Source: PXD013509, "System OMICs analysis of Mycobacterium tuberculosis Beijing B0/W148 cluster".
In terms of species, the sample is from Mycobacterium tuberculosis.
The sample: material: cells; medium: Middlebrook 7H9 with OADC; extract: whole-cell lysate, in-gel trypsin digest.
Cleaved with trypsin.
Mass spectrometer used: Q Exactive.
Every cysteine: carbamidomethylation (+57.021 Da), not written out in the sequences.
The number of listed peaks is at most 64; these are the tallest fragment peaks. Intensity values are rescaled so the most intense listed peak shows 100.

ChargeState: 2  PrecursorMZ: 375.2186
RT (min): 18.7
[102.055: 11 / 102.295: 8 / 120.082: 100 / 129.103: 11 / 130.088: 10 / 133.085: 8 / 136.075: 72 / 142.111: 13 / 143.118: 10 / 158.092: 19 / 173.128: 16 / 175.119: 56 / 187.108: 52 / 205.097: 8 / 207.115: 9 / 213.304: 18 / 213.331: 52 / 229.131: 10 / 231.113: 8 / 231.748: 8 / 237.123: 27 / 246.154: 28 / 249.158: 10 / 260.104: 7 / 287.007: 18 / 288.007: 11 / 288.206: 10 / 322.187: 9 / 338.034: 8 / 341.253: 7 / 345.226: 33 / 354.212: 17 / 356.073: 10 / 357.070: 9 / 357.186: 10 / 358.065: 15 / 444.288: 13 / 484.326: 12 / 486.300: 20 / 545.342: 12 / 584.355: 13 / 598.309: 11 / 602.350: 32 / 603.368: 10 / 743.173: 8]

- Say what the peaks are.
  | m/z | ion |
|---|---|
| 175.119 | y1 +R |
| 246.154 | y2 +A |
| 345.226 | y3 +V |
| 444.288 | y4 +V |
| 545.342 | y5 +T |
| 205.097 | b2 +FG |
| 158.092 | y1-NH3 |
| 229.131 | y2-NH3 |
| 584.355 | y6-H2O |
| 120.082 | imm(F) |

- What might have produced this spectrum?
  {"FGTVVAR": 0.99}